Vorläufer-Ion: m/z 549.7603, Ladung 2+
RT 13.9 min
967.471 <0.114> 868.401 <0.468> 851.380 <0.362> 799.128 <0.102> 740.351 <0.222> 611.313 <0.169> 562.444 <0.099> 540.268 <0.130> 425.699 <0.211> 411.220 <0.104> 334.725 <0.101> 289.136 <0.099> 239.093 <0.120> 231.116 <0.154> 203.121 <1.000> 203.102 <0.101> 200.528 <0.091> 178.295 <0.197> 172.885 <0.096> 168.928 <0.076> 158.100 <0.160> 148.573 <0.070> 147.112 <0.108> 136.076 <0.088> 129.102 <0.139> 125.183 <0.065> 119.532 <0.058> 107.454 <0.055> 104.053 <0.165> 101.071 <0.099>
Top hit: MVQEAETYK
Probability: 0.99
Modifications: none
Calculated monoisotopic mass: 1097.5063 Da
Error: -0.2 ppm
Matched intensity: 70%
Cleavages seen: 7 of 8
Stretches of unproven order: T7-Y8
Peaks accounted for: 101.07 is Imm-Q, 104.05 is Imm-M, 129.10 is y1-18, 136.08 is Imm-Y, 147.11 is y1, 203.12 is a2, 231.12 is b2, 411.22 is y3, 425.70 is y7-18^2+, 540.27 is y4, 611.31 is y5, 740.35 is y6, 851.38 is y7-17, 868.40 is y7, 967.47 is y8

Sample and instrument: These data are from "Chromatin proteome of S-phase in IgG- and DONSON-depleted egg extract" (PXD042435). Sample species: Xenopus laevis. Conditions of this sample: material: egg extract replicating chromatin; fraction: band 07. Digestion protease: trypsin. The peptides were measured on Orbitrap Fusion Lumos.